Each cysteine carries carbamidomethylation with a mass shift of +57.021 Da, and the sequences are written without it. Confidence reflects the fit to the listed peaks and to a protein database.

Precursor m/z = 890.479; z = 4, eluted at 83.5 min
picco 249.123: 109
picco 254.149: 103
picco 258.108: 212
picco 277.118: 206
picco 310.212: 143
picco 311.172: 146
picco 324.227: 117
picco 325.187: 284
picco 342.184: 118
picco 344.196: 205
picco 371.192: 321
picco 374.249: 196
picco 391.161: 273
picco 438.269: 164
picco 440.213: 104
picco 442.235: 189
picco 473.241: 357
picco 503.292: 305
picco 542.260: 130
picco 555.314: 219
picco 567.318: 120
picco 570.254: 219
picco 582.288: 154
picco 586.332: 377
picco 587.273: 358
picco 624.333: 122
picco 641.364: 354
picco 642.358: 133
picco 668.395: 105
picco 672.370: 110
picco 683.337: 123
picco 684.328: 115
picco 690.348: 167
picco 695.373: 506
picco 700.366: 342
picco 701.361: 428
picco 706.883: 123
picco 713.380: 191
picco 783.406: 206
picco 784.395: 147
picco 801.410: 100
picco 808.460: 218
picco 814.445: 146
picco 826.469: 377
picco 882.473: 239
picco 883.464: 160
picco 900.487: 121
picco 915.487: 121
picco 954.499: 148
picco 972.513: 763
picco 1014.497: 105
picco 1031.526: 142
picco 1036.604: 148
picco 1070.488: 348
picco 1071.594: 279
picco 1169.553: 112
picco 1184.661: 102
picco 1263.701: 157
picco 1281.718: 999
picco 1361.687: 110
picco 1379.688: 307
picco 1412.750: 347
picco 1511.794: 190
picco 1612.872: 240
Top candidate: IALQELSAPLIPVFENITVMPLVGTIDT[Phospho]ERAK (0.98)
Modified residues: phosphorylation on T28
Formula: C158H265N38O50PS
Calculated monoisotopic mass: 3557.8820 Da
Intensity explained: 63%
Measured neutral mass: 3557.887 Da
Order taken from the database: I1-E5, S7-A8, P9-L10, I11-M20, P21-L22, G24-T28, R30-K32
Peak identities:
249.12	int FE-CO
258.11	int QE
277.12	int FE
310.21	int IPV
324.23	int PLI
342.18	int MPL
344.20	int PVF
371.19	int LQE
374.25	y3
391.16	y6-H2O^2
473.24	int PVFE
503.29	y4
555.31	b5
586.33	y5-H3PO4
641.36	y12-H3PO4^2
668.40	b6
690.35	y12^2
700.37	int PVFENI
701.36	y6-H3PO4
706.88	y13-H3PO4^2
808.46	b8-H2O
814.45	y7-H3PO4
826.47	b8
915.49	y8-H3PO4
972.51	y9-H3PO4
1036.60	b10
1070.49	y9
1169.55	y10
1184.66	y11-H3PO4
1281.72	y12-H3PO4
1361.69	y12-H2O
1379.69	y12
1412.75	y13-H3PO4
1612.87	y15-H3PO4

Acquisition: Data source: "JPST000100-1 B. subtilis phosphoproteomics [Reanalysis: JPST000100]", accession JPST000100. Species: Bacillus subtilis. Recorded for this sample: extract: phosphopeptide enrichment. Protease for the digest: trypsin. Acquired on TripleTOF 5600.